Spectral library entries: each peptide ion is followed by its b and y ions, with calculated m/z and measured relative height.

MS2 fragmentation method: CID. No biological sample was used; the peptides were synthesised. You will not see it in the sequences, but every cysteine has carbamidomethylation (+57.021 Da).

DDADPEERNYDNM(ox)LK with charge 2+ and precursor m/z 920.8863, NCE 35
{260.197, 2} y2
{302.098, 6} b3
{407.232, 8} y3
{417.125, 11} b4
{457.208, 95} y7^2
{464.686, 2} b8^2
{514.178, 1} b5
{521.275, 144} y4
{521.707, 144} b9^2
{535.258, 7} y8^2
{599.780, 50} y9^2
{603.239, 2} b10^2
{636.302, 9} y5
{643.221, 16} b6
{664.301, 10} y10^2
{712.827, 1000} y11^2
{717.774, 8} b12^2
{770.341, 9} y12^2
{772.263, 22} b7
{791.292, 29} b13^2
{799.365, 13} y6
{805.859, 256} y13^2
{847.834, 29} b14^2
{863.373, 213} y14^2
{913.408, 11} y7
{928.364, 3} b8
{1042.407, 13} b9
{1069.510, 32} y8
{1198.552, 31} y9
{1205.471, 41} b10
{1320.497, 199} b11
{1327.595, 1} y10
{1424.647, 11} y11
{1434.540, 10} b12
{1581.576, 12} b13
{1694.660, 17} b14

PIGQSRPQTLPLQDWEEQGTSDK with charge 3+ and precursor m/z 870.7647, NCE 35
{254.124, 2} y5^2
{262.140, 6} y2
{268.166, 7} b3
{318.153, 1} y6^2
{320.182, 2} b6^2
{349.172, 25} y3
{382.675, 4} y7^2
{396.224, 20} b4
{432.738, 32} b8^2
{447.196, 12} y8^2
{450.219, 27} y4
{483.256, 120} b5
{483.262, 120} b9^2
{507.241, 96} y5
{539.804, 277} b10^2
{540.236, 277} y9^2
{588.330, 91} b11^2
{597.749, 14} y10^2
{635.299, 81} y6
{639.357, 86} b6
{644.872, 102} b12^2
{661.778, 20} y11^2
{708.902, 227} b13^2
{718.320, 19} y12^2
{736.410, 32} b7
{764.342, 124} y7
{766.847, 1000} y13^2
{823.389, 98} y14^2
{859.455, 262} b15^2
{864.469, 20} b8
{893.385, 150} y8
{923.976, 92} b16^2
{937.942, 22} y16^2
{965.516, 56} b9
{986.468, 101} y17^2
{988.497, 85} b17^2
{1052.526, 117} b18^2
{1064.519, 32} y18^2
{1078.600, 489} b10
{1079.464, 515} y9
{1108.035, 91} y19^2
{1131.561, 43} b20^2
{1172.064, 21} y20^2
{1175.077, 21} b21^2
{1175.653, 33} b11
{1194.491, 238} y10
{1200.575, 622} y21^2
{1232.591, 67} b22^2
{1257.117, 41} y22^2
{1288.737, 53} b12
{1322.550, 100} y11
{1416.796, 11} b13
{1435.634, 31} y12
{1531.823, 15} b14
{1532.686, 258} y13
{1645.770, 10} y14
{1717.902, 1} b15
{1746.818, 3} y15

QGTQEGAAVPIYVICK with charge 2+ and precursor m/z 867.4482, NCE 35
{287.135, 3} b3
{307.143, 36} y2
{415.194, 29} b4
{420.228, 54} y3
{496.286, 24} y8^2
{519.296, 63} y4
{544.236, 83} b5
{567.323, 13} y10^2
{595.834, 14} y11^2
{601.258, 33} b6
{660.355, 9} y12^2
{672.295, 36} b7
{682.359, 131} y5
{724.384, 18} y13^2
{743.332, 214} b8
{774.908, 43} y14^2
{795.443, 37} y6
{803.419, 651} y15^2
{842.400, 244} b9
{892.496, 1000} y7
{939.453, 13} b10
{991.565, 282} y8
{1052.537, 26} b11
{1062.602, 275} y9
{1133.639, 73} y10
{1190.660, 256} y11
{1215.600, 39} b12
{1314.669, 39} b13
{1319.703, 76} y12
{1427.753, 20} b14
{1447.761, 20} y13
{1587.784, 8} b15
{1605.830, 22} y15

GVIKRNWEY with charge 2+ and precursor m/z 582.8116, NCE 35
{182.081, 46} y1
{270.181, 59} b3
{311.124, 21} y2
{334.714, 25} b6^2
{384.177, 5} y5^2
{398.276, 11} b4
{427.753, 101} b7^2
{448.225, 186} y6^2
{492.275, 808} b8^2
{497.203, 26} y3
{504.767, 1000} y7^2
{554.301, 151} y8^2
{554.377, 151} b5
{611.246, 34} y4
{668.420, 157} b6
{767.347, 395} y5
{854.500, 207} b7
{895.442, 340} y6
{983.542, 86} b8
{1008.526, 162} y7
{1107.595, 1} y8

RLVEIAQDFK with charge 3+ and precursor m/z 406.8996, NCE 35
{147.113, 88} y1
{185.134, 36} b3^2
{205.108, 4} y3^2
{249.655, 120} b4^2
{269.137, 104} y4^2
{270.192, 55} b2
{294.181, 218} y2
{304.656, 536} y5^2
{306.197, 298} b5^2
{341.716, 683} b6^2
{361.198, 333} y6^2
{369.261, 160} b3
{409.208, 4} y3
{425.719, 41} y7^2
{463.259, 109} b8^2
{475.253, 35} y8^2
{498.303, 888} b4
{531.795, 18} y9^2
{537.267, 1000} y4
{608.304, 695} y5
{611.388, 536} b5
{682.425, 73} b6
{721.388, 124} y6
{810.483, 1} b7
{850.430, 2} y7

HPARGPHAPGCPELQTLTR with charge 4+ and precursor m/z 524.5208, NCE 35
{175.119, 18} y1
{195.129, 2} y3^2
{206.115, 1} b6^3
{235.119, 10} b2
{260.143, 11} b5^2
{275.481, 4} b8^3
{276.167, 57} y2
{306.156, 2} b3
{309.682, 34} y5^2
{326.839, 10} b10^3
{366.224, 75} y6^2
{377.199, 15} b7^2
{380.182, 110} b11^3
{389.251, 92} y3
{412.533, 52} b12^3
{412.717, 52} b8^2
{430.745, 9} y7^2
{461.244, 28} b9^2
{462.257, 30} b4
{479.272, 182} y8^2
{490.298, 210} y4
{493.917, 1000} y13^3
{519.279, 16} b5
{535.928, 284} b15^3
{545.275, 6} y15^3
{559.287, 14} y9^2
{569.611, 419} b16^3
{569.770, 419} b11^2
{597.309, 10} y16^3
{607.306, 81} b17^3
{616.331, 14} b6
{618.296, 275} b12^2
{618.357, 275} y5
{620.988, 24} y17^3
{636.324, 34} y11^2
{653.339, 12} y18^3
{671.843, 13} y12^2
{682.817, 472} b13^2
{731.441, 269} y6
{739.359, 102} b14^2
{740.372, 28} y13^2
{753.390, 3} b7
{803.389, 27} b15^2
{817.409, 2} y15^2
{824.427, 3} b8
{860.484, 2} y7
{895.460, 1} y16^2
{910.455, 3} b17^2
{921.480, 2} b9
{957.536, 11} y8
{978.502, 1} b10
{979.505, 1} y18^2
{1117.567, 1} y9

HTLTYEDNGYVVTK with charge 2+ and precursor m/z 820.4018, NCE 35
{239.114, 317} b2
{248.160, 51} y2
{347.229, 234} y3
{352.198, 60} b3
{390.716, 71} y7^2
{430.693, 260} b7^2
{446.297, 376} y4
{448.230, 52} y8^2
{453.246, 56} b4
{516.225, 255} b9^2
{594.283, 247} y10^2
{597.757, 260} b10^2
{609.361, 99} y5
{616.309, 458} b5
{644.806, 251} y11^2
{647.291, 265} b11^2
{666.382, 283} y6
{701.348, 128} y12^2
{745.352, 664} b6
{747.349, 392} b13^2
{751.872, 65} y13^2
{780.425, 928} y7
{860.378, 329} b7
{895.452, 285} y8
{974.421, 44} b8
{1024.495, 411} y9
{1031.443, 230} b9
{1187.558, 510} y10
{1194.506, 427} b10
{1288.606, 698} y11
{1293.575, 380} b11
{1392.643, 331} b12
{1401.690, 1000} y12
{1493.691, 249} b13
{1502.737, 178} y13

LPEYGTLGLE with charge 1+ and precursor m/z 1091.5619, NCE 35
{318.166, 6} y3
{340.187, 27} b3
{431.250, 48} y4
{503.250, 109} b4
{532.298, 107} y5
{560.271, 127} b5
{589.319, 99} y6
{661.319, 402} b6
{752.383, 361} y7
{774.403, 550} b7
{831.425, 563} b8
{881.425, 96} y8
{944.509, 1000} b9
{978.478, 296} y9